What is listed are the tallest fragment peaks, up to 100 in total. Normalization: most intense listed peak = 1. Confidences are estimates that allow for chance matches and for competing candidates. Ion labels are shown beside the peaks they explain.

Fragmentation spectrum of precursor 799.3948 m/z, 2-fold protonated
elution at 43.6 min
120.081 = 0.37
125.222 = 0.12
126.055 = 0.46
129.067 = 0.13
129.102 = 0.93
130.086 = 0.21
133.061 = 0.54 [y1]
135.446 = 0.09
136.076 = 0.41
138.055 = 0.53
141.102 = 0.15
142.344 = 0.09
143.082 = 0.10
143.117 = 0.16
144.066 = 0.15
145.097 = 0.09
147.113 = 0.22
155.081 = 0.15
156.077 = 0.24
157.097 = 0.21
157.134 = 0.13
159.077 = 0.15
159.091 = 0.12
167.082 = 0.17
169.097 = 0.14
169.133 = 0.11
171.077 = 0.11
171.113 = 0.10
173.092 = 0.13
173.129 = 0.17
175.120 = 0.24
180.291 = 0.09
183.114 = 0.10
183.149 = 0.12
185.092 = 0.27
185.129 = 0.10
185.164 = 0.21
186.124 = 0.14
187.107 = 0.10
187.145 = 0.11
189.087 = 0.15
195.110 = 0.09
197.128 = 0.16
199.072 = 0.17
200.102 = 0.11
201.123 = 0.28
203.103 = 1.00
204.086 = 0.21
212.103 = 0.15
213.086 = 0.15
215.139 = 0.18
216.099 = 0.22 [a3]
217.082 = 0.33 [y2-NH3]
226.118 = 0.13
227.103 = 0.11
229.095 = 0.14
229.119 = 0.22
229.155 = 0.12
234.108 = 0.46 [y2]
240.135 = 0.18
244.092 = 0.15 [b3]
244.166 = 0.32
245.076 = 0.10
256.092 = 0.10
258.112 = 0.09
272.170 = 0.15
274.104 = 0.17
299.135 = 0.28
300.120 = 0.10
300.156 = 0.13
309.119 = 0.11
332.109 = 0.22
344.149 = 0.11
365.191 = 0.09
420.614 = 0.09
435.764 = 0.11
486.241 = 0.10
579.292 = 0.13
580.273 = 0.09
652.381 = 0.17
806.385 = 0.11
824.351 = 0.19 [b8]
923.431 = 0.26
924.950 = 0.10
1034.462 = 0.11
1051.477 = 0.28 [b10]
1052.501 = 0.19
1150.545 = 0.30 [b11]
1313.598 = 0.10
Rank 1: GDATNLDHVQVLTTN
Conf.: almost certain, 99%
Elemental formula: C66H108N20O26 | Theoretical neutral mass: 1596.7744 Da | Mass error: +0.4 ppm | Explained intensity: 14% | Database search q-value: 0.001 | Stretches of unproven order: G1-A3, T4-H8, V9-Q10, L12-T13

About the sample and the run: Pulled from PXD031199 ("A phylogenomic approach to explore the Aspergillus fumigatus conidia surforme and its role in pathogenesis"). Trypsin shaving of 1e9 conidia for 5 min at 37 C, filtered, acidified, dried; nanoLC (C18, 90 min gradient) on Q Exactive HF, Top15 DDA, positive mode. Sample details: material: conidial surface peptides (trypsin shaving); medium: potato dextrose agar. Protease used: trypsin. Acquisition was done on Q Exactive HF.